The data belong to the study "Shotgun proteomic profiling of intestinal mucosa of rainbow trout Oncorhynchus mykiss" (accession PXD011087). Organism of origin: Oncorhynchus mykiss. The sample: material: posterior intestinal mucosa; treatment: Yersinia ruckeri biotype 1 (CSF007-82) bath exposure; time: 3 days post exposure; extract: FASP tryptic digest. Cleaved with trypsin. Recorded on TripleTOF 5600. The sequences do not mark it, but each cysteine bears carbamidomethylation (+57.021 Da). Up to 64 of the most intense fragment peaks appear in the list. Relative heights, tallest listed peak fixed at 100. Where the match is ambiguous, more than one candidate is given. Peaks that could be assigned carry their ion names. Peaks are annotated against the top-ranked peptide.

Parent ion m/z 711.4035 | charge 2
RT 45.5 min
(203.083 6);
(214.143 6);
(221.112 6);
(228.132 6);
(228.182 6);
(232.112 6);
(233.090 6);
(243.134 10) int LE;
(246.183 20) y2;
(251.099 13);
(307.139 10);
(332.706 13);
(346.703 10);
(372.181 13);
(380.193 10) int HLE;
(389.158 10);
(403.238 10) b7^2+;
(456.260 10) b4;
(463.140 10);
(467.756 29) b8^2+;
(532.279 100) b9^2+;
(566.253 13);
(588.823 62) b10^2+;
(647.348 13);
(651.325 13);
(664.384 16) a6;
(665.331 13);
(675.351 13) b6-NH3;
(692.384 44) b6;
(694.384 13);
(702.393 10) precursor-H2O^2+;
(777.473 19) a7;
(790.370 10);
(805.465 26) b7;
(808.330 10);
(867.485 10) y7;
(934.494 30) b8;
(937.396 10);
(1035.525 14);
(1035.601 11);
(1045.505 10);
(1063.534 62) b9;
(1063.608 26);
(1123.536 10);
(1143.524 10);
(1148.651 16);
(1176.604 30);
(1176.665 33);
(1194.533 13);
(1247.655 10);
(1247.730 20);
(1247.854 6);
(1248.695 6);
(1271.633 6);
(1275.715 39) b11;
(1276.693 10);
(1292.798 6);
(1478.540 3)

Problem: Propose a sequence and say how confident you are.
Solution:
- LADRVHLEELVK - 90%

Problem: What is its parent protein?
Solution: Xaa-Pro dipeptidase (PEPD, A0A8C7WJE9), residues 341 to 352 (not unique: other genes encoding it, 1).